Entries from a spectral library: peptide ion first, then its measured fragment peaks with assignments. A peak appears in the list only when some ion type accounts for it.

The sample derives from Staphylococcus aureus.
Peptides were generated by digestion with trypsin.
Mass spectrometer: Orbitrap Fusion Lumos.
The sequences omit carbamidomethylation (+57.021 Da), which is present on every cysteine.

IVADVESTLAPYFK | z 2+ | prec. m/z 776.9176
120.081   2 = imm(F); 129.102   4 = y1-18; 130.085   2 = y1-17; 136.075   4 = imm(Y); 147.112   3 = y1;
185.164   50 = a2; 187.106   2 = internal DV-28; 213.159   35 = b2; 215.103   3 = internal DV; 229.117   4 = internal VE;
233.129   4 = internal PY-28; 261.123   12 = internal PY; 276.169   3 = y2-18; 284.196   3 = b3; 286.138   13 = internal VAD;
294.180   19 = y2; 385.208   6 = internal VADV; 399.223   10 = b4; 408.190   8 = internal PYF; 457.245   5 = y3;
554.296   100 = y4; 625.333   28 = y5; 738.416   12 = y6; 839.470   7 = y7; 926.498   26 = y8;
1055.537   31 = y9; 1154.606   16 = y10; 1269.634   15 = y11; 1340.671   45 = y12
Match probability: 99%

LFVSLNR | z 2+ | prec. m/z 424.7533
120.081   28 = imm(F); 158.093   1 = y1-17; 173.128   1 = internal SL-28; 175.119   7 = y1; 187.107   2 = internal VS;
201.123   2 = internal SL; 233.165   41 = a2; 261.160   13 = b2; 272.136   7 = y2-17; 289.162   3 = y2;
334.175   1 = internal FVS; 385.221   3 = y3-17; 402.247   7 = y3; 472.251   4 = y4-17; 489.279   54 = y4;
570.336   4 = y5-18; 571.323   6 = y5-17; 588.346   100 = y5; 735.415   41 = y6
Match probability: 99%